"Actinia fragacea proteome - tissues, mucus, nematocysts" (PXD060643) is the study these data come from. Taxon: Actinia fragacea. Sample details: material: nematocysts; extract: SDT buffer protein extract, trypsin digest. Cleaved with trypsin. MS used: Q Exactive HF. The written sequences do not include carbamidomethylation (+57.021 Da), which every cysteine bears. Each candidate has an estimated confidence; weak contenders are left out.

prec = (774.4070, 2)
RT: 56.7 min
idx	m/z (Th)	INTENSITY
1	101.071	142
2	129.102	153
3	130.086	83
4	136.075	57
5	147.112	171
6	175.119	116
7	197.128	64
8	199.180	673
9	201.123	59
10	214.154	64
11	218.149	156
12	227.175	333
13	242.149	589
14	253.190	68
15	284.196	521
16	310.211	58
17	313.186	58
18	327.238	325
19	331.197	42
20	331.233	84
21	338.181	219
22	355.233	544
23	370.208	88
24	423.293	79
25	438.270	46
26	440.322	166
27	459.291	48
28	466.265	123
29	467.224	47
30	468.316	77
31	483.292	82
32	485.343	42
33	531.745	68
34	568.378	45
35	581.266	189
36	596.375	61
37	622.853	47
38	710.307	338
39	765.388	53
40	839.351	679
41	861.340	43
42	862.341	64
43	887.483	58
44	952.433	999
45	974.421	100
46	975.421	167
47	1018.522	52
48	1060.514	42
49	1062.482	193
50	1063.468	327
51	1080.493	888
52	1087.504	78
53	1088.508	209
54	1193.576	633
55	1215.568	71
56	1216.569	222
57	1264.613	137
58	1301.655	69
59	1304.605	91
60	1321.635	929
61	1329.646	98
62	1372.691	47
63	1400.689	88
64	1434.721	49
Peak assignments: 175.12: y1+, 338.18: y2+, 467.22: y3+, 581.27: y4+, 710.31: y5+, 839.35: y6+, 952.43: y7+, 1080.49: y8+, 1193.58: y9+, 1264.61: y10+, 1321.64: y11+, 1434.72: y12+, 227.18: b2+, 284.20: b3+, 355.23: b4+, 468.32: b5+, 596.38: b6+, 1062.48: y8-H2O+, 1063.47: y8-NH3+, 531.75: y8-H2O++, 1304.61: y11-NH3+, 199.18: a2+, 327.24: a4+, 440.32: a5+, 568.38: a6+, 214.15: int(LQ-CO), 242.15: int(LQ), 313.19: int(ALQ), 370.21: int(GALQ), 101.07: imm Q, 136.08: imm Y
Interpretation: LLGALQLEENEYR - 99%
Mods: none
Calculated mass: 1546.7991 Da
Mass error: +0.2 ppm
Share of listed intensity explained: 77%
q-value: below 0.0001
Precursor neutral mass: 1546.799 Da